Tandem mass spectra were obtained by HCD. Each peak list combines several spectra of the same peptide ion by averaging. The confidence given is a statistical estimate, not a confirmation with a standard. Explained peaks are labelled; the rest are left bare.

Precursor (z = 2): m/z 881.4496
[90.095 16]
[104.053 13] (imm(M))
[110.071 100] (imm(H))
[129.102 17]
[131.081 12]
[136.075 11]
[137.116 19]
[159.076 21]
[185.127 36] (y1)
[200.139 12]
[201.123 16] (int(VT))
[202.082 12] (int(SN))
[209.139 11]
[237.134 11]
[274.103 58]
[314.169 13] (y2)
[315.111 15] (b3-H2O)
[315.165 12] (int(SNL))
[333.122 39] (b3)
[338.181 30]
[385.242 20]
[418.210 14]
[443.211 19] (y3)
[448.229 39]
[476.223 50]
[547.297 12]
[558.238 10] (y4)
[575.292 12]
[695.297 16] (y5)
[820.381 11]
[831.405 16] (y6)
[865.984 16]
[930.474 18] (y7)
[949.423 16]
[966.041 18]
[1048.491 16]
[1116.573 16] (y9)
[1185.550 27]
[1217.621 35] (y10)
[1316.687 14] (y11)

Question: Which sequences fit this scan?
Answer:
- MSNLVTSVVK(+8)HDEER(+10)	high, 99%

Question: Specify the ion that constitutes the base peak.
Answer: That's imm(H) at m/z 110.071, in other words the immonium ion of histidine.

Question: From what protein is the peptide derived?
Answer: 30S ribosome-binding factor (rbfA, P0A7G2), residues 109 to 123.

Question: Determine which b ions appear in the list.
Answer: b3.

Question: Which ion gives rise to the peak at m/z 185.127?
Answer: The ion observed at m/z 185.127 is y1. It represents the last residue (R), charge 1+.